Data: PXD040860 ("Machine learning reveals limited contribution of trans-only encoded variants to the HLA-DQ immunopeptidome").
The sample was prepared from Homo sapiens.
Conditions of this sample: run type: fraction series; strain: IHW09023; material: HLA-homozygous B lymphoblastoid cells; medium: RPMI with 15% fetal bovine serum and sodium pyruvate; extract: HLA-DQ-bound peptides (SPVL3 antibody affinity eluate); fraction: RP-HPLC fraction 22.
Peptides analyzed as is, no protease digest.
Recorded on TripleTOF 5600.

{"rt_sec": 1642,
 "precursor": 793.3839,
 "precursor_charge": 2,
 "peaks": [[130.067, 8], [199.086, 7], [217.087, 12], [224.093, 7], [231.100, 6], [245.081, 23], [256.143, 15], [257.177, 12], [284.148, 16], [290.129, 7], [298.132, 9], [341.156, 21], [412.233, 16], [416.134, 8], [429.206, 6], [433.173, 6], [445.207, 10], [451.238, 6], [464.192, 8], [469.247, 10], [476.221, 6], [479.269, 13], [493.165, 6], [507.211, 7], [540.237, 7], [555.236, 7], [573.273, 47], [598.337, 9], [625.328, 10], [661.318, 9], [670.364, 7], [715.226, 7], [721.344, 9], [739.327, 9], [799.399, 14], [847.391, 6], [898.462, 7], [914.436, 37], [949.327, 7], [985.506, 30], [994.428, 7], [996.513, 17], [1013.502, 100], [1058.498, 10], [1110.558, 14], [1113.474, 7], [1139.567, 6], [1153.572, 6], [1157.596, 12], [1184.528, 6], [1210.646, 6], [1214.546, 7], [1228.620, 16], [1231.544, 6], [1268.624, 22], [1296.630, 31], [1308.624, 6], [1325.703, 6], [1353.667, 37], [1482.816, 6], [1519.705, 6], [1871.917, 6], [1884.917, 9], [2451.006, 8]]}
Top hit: DEIAVDRDVPWGVD [99%]
Modified residues: none; Error: +7.1 ppm; Backbone bonds with an ion: 10 of 13; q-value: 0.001; Protein's organism: Homo sapiens
Peaks accounted for: 1013.502 -> b9 | 573.273 -> y5 | 1353.667 -> b12 | 914.436 -> b8 | 1296.630 -> b11 | 985.506 -> a9 | 245.081 -> b2 | 284.148 -> int(PW) | 1228.620 -> y11 | 1110.558 -> b10 | 799.399 -> b7 | 217.087 -> a2 | 1157.596 -> y10 | 1058.498 -> y9 | 476.221 -> y4 | 429.206 -> b4 | 1139.567 -> y10-H2O